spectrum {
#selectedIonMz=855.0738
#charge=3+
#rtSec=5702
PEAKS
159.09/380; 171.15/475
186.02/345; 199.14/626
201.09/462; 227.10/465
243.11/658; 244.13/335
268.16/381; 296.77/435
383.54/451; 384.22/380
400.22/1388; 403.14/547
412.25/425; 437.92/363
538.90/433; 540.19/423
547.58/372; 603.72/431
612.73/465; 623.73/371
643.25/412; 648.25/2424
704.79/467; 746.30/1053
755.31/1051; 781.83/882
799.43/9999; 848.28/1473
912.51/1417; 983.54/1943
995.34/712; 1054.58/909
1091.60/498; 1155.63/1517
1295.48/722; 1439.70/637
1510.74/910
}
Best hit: [+57.0215]-ANC[+57.0215]SDNEFTQALTAAIPPESLTR
Match probability: 0.35
Competing matches: other - 0.65
Measured neutral mass: 2562.200 Da
Peak labels:
799.43: y7
400.22: y7++
912.51: y8 +I
983.54: y9 +A
1054.58: y10 +A
1155.63: y11 +T
243.11: b2 +[+57.0215]-AN
403.14: b3 +C[+57.0215]
848.28: b7
995.34: b8 +F
1295.48: b11 +TQA
227.10: internal PE
244.13: internal TAA

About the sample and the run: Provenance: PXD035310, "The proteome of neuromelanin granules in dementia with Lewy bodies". Species of origin: Homo sapiens. Enzyme: trypsin. Instrument and fragmentation method: Orbitrap Fusion Lumos, HCD.